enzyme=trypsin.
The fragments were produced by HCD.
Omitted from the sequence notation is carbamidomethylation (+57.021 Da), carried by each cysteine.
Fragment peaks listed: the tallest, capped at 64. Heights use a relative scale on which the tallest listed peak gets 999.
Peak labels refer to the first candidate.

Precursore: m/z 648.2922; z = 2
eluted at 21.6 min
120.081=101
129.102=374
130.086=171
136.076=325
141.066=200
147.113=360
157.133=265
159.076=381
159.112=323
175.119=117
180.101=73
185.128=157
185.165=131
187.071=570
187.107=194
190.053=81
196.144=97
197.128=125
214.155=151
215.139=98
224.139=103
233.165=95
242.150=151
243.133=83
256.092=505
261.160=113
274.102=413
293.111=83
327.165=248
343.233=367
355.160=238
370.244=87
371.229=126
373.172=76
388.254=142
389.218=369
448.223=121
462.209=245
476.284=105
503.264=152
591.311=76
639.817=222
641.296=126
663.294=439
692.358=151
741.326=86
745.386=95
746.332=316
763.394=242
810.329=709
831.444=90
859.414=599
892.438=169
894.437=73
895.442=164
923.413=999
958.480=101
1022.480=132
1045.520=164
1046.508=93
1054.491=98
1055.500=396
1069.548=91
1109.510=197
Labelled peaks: 147.113 (y1 +K), 343.233 (y3 +PV), 503.264 (y4 +C), 663.294 (y5 +C), 810.329 (y6 +M[+15.9949]), 923.413 (y7 +L), 462.209 (y7++), 1022.480 (y8 +V), 1109.510 (y9 +S), 187.071 (b2 +GE), 274.102 (b3 +S), 373.172 (b4 +V), 129.102 (y1-H2O), 130.086 (y1-NH3), 746.332 (y6-CH4SO), 859.414 (y7-CH4SO), 958.480 (y8-CH4SO), 1045.520 (y9-CH4SO), 256.092 (b3-H2O), 355.160 (b4-H2O), 159.076 (a2), 159.112 (int SV-CO), 187.107 (int SV), 197.128 (int PV)
Interpretation: GESVLM[+15.9949]CCPVK [almost certain, 99%]
Modifications: oxidation on M6 | Calculated mass: 1294.5720 Da | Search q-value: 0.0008 | Residues the ladder does not order: G1-E2, P9-V10